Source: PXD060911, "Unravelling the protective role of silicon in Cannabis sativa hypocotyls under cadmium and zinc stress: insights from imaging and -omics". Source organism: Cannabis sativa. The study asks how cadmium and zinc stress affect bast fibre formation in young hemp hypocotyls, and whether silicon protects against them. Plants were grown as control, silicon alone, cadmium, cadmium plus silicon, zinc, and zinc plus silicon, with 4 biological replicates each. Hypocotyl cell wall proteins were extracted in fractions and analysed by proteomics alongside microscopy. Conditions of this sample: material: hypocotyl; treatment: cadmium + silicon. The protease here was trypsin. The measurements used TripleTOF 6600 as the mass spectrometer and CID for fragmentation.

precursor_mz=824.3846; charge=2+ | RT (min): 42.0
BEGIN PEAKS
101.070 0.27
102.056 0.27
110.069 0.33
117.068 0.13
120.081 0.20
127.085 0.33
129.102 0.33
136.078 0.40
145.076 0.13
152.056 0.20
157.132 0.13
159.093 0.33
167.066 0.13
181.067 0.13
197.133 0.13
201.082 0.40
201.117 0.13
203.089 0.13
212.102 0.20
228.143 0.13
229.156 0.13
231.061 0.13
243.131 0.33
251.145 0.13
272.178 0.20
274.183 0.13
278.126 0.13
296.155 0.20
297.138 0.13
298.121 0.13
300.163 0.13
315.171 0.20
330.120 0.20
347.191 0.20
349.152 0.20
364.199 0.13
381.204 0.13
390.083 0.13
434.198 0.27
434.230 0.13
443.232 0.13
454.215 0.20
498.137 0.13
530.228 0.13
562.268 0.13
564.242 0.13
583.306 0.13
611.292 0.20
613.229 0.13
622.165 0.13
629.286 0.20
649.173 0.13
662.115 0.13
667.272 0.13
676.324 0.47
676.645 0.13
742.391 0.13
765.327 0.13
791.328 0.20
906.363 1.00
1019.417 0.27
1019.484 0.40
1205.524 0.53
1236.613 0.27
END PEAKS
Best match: EALEWLDDNQSAEK
ID confidence: fairly confident, 90%
Modified residues: none | Monoisotopic mass: 1646.7424 Da | Intensity explained: 35% | Bonds covered: 6 of 13 | Precursor neutral mass: 1646.755 Da | Residues whose order the peaks leave open: E1-E4, N9-Q10, A12-K14
Peak assignments:
BEGIN PEAKS
101.070 0.27 <Q immonium>
102.056 0.27 <a1>
110.069 0.33 <n/a>
117.068 0.13 <n/a>
120.081 0.20 <n/a>
127.085 0.33 <n/a>
129.102 0.33 <y1-H2O>
136.078 0.40 <n/a>
145.076 0.13 <n/a>
152.056 0.20 <n/a>
157.132 0.13 <n/a>
159.093 0.33 <W immonium>
167.066 0.13 <n/a>
181.067 0.13 <n/a>
197.133 0.13 <n/a>
201.082 0.40 <n/a>
201.117 0.13 <n/a>
203.089 0.13 <n/a>
212.102 0.20 <n/a>
228.143 0.13 <n/a>
229.156 0.13 <n/a>
231.061 0.13 <n/a>
243.131 0.33 <n/a>
251.145 0.13 <n/a>
272.178 0.20 <n/a>
274.183 0.13 <n/a>
278.126 0.13 <n/a>
296.155 0.20 <b3-H2O>
297.138 0.13 <n/a>
298.121 0.13 <n/a>
300.163 0.13 <n/a>
315.171 0.20 <n/a>
330.120 0.20 <n/a>
347.191 0.20 <y3>
349.152 0.20 <n/a>
364.199 0.13 <n/a>
381.204 0.13 <n/a>
390.083 0.13 <n/a>
434.198 0.27 <n/a>
434.230 0.13 <y4>
443.232 0.13 <n/a>
454.215 0.20 <n/a>
498.137 0.13 <n/a>
530.228 0.13 <n/a>
562.268 0.13 <n/a>
564.242 0.13 <n/a>
583.306 0.13 <n/a>
611.292 0.20 <b5-H2O>
613.229 0.13 <n/a>
622.165 0.13 <n/a>
629.286 0.20 <b5>
649.173 0.13 <n/a>
662.115 0.13 <n/a>
667.272 0.13 <n/a>
676.324 0.47 <y6>
676.645 0.13 <n/a>
742.391 0.13 <b6>
765.327 0.13 <n/a>
791.328 0.20 <n/a>
906.363 1.00 <y8>
1019.417 0.27 <n/a>
1019.484 0.40 <y9>
1205.524 0.53 <y10>
1236.613 0.27 <n/a>
END PEAKS